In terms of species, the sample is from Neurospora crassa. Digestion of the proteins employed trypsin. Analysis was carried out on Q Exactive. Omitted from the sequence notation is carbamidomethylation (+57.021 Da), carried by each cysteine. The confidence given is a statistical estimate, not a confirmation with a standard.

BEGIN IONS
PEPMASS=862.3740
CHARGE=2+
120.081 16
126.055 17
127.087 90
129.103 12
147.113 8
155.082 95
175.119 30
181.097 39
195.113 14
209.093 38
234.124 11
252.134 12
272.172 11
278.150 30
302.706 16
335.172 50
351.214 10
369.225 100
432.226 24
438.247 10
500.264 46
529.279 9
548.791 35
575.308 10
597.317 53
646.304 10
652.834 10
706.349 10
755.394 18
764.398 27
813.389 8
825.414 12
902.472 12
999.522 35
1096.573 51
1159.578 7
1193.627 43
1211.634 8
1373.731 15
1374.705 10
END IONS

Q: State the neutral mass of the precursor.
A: Neutral mass: 1722.733 Da; formula: (m/z − 1.00728) × 2.

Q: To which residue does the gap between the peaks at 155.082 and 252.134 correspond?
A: A gap of 97.052 fits proline (P), residue mass 97.053.

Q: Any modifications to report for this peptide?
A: Yes: phosphorylation on T4 and phosphorylation on S12.

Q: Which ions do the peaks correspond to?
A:
175.119 y1
272.172 y2
369.225 y3
646.304 y11++
155.082 b2
252.134 b3
351.214 y3-H2O
438.247 y4-H3PO4
575.308 y5-H3PO4
706.349 y6-H3PO4
902.472 y8-H3PO4
999.522 y9-H3PO4
500.264 y9-H3PO4++
1096.573 y10-H3PO4
548.791 y10-H3PO4++
1193.627 y11-H3PO4
597.317 y11-H3PO4++
234.124 b3-H2O
335.172 b4-H3PO4
432.226 b5-H3PO4
529.279 b6-H3PO4
127.087 a2
813.389 p-H3PO4++
195.113 internal PP

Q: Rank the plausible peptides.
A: GPPT(+79.97)PPPPVMHS(+79.97)PPR
Certainty: 99%

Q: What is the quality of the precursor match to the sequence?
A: The computed m/z is 862.3750; the error is therefore -1.1 ppm.

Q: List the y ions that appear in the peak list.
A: y1, y2, y3 and y11.

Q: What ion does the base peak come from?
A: m/z 369.225 represents y3, namely the last 3 residues (PPR), charge 1+.

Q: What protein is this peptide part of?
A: Pre-mRNA-processing protein 45 (NCU03799, Q1K7H1), residues 230 to 244.